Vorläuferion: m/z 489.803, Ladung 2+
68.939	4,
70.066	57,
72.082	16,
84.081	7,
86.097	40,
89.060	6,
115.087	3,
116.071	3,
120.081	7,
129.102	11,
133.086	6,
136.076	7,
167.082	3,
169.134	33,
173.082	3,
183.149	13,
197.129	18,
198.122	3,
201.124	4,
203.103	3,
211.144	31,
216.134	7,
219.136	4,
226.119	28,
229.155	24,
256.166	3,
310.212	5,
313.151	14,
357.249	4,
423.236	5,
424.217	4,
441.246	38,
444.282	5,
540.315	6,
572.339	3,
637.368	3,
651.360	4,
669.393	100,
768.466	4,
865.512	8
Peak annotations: imm P at 70.066, imm V at 72.082, imm K-NH3 at 84.081, imm L/I at 86.097, int(PV-CO) at 169.134, a2 at 183.149, int(PV) at 197.129, int(PQ-CO) at 198.122, b2 at 211.144, int(SK) at 216.134, int(PQ) at 226.119, y2 at 229.155, b3 at 310.212, int(PQS) at 313.151, y3 at 357.249, int(PQSK) at 441.246, y4 at 444.282, y5 at 572.339, int(PVPQSK) at 637.368, y6 at 669.393, y7 at 768.466, y8 at 865.512
Best candidate: IPVPQSKPL [high]
Modifications: none
Theoretical neutral mass: 977.5910 Da

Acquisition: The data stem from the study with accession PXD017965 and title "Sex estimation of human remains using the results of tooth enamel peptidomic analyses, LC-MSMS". The sample under study is from Homo sapiens. Recorded for this sample: material: tooth enamel (archaeological remains). The spectra come from peptides that were not subjected to protease digestion. Instrument of acquisition: Q Exactive.